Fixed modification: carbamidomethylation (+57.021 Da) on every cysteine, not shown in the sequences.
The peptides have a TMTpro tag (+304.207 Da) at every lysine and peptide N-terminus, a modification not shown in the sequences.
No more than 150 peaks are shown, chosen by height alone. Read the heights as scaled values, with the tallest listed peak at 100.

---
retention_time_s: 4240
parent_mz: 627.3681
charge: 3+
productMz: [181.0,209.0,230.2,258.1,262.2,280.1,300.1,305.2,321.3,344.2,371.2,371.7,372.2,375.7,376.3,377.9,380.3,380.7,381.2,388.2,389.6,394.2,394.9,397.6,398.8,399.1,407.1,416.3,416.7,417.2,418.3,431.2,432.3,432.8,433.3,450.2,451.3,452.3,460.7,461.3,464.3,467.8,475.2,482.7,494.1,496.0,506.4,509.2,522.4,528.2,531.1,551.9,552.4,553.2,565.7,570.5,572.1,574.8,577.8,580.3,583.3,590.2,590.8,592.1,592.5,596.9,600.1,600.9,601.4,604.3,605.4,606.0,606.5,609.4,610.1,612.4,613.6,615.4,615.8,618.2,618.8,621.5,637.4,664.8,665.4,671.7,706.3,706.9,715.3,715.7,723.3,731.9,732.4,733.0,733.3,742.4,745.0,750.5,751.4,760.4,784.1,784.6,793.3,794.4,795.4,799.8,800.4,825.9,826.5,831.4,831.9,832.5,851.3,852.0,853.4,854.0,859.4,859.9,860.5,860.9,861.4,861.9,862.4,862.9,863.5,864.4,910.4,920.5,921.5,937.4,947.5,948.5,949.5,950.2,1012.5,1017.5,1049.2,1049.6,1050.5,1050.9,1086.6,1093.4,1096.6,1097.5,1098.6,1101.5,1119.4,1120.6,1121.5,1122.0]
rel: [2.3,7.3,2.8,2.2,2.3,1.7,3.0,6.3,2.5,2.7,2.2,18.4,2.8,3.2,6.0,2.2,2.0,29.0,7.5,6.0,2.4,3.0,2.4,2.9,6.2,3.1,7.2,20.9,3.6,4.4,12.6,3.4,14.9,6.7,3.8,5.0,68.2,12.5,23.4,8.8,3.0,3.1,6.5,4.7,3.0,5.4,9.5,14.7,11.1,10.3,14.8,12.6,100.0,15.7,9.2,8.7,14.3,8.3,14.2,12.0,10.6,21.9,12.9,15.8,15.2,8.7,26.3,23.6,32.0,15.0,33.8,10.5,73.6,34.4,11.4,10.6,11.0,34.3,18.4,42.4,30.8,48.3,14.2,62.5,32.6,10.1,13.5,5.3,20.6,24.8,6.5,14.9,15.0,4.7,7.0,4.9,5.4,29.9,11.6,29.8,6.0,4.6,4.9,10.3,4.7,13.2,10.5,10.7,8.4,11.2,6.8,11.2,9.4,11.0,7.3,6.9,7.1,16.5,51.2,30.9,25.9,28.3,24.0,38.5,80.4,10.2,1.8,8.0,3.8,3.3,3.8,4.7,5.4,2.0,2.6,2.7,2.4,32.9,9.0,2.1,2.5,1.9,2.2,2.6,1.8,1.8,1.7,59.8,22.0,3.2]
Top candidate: IFGGALGEAHATK
Confidence: 99%
Also possible: none
PTMs: only the fixed ones | Mass error: +0.6 ppm | Explained intensity: 39% | Cleavages seen: 9 of 12 | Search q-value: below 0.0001 | Observed mass: 1879.082 Da | Order not shown by the fragments: F2-G4, H10-A11
Fragment matches:
380.7: y4²⁺
416.3: y5²⁺
418.3: b1
432.3: b6²⁺
451.3: y1
452.3: y1 M+1
460.7: b7²⁺
509.2: y7²⁺
552.4: y2
553.2: y2 M+1
565.7: y8²⁺
601.4: y9²⁺
604.3: b3-H2O
621.5: precursor-H2O³⁺
664.8: b11²⁺
731.9: y12²⁺
742.4: y4-H2O
750.5: b5
751.4: b5 M+1
760.4: y4
831.4: y5
863.5: b6
864.4: b6 M+1
920.5: b7
921.5: b7 M+1
1017.5: y7
1049.6: b8
1050.5: b8 M+1
1120.6: b9
1121.5: b9 M+1

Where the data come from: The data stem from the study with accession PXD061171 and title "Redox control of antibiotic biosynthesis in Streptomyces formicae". Derived from Streptomyces formicae. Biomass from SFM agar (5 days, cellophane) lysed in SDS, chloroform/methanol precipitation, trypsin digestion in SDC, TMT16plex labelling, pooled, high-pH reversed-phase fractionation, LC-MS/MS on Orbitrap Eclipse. Recorded for this sample: material: whole-cell biomass; medium: SFM agar; time: 5 days growth. Enzymatic digestion was performed using trypsin. MS instrument: Orbitrap Eclipse | fragmentation: CID. Fragments were measured at unit resolution, so match them within 0.5 m/z.